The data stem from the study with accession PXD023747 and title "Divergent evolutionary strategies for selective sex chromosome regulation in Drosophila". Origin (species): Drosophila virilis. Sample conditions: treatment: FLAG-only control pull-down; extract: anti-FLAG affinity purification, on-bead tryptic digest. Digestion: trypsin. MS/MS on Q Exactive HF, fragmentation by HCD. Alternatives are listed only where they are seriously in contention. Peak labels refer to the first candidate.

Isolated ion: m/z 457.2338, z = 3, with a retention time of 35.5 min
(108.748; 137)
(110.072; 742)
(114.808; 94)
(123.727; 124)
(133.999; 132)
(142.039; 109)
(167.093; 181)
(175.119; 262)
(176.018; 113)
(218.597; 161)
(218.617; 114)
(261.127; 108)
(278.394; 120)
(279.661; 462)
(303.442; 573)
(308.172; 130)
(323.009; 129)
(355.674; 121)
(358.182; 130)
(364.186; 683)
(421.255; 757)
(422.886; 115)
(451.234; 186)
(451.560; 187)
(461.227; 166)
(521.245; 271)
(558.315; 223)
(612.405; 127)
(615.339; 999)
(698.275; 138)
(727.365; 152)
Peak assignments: {"175.119": "y1 +R", "421.255": "y3 +FV", "558.315": "y4 +H", "279.661": "y4²⁺", "615.339": "y5 +G", "308.172": "y5²⁺", "358.182": "b3 +NSR", "521.245": "b4 +Y", "261.127": "b4²⁺", "451.234": "precursor-H2O³⁺", "451.560": "precursor-NH3³⁺", "110.072": "H immonium"}
Peptide matches:
- NSRYPHGHFVR | 99%
PTMs: none | Molecular formula: C61H88N22O15 | Theoretical neutral mass: 1368.6800 Da | Precursor mass error: -0.3 ppm | Bonds covered: 6 of 10 | Protein's organism: Drosophila virilis | Measured neutral mass: 1368.680 Da